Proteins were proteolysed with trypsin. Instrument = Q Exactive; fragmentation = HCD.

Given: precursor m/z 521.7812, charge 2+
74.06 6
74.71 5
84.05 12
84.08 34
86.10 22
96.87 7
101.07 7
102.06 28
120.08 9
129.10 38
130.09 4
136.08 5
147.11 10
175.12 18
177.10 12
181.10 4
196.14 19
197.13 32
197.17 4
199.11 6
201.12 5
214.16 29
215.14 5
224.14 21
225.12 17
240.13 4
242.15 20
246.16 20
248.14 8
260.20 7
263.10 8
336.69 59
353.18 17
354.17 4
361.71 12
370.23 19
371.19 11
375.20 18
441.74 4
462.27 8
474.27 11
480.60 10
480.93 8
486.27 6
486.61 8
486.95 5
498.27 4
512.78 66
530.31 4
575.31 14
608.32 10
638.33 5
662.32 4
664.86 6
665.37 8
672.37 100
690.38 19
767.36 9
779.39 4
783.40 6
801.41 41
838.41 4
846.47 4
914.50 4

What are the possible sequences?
{"QLEPTVEAR": "very high"}

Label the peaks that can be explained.
mz,ion
74.06,T immonium
84.05,E-H2O immonium
86.10,L/I immonium
101.07,a(1)
102.06,E immonium
175.12,y(1)
181.10,int PT-H2O
199.11,int PT
201.12,int TV
214.16,a(2)
224.14,b(2)-H2O
225.12,b(2)-NH3
242.15,b(2)
246.16,y(2)
336.69,y(6)(2+)
353.18,b(3)-H2O
354.17,b(3)-NH3
371.19,b(3)
375.20,y(3)
474.27,y(4)
512.78,precursor-H2O(2+)
575.31,y(5)
672.37,y(6)
779.39,b(7)-H2O
783.40,y(7)-H2O
801.41,y(7)
914.50,y(8)

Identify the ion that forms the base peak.
The ion at m/z 672.37 is y(6), corresponding to the last 6 residues (PTVEAR), charge 1+.

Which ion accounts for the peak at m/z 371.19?
Assignment for m/z 371.19: b(3), i.e. the first 3 residues (QLE), charge 1+.

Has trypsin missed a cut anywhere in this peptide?
No, none.

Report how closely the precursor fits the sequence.
The calculated m/z equals 521.7800; accordingly, the error equals +2.3 ppm.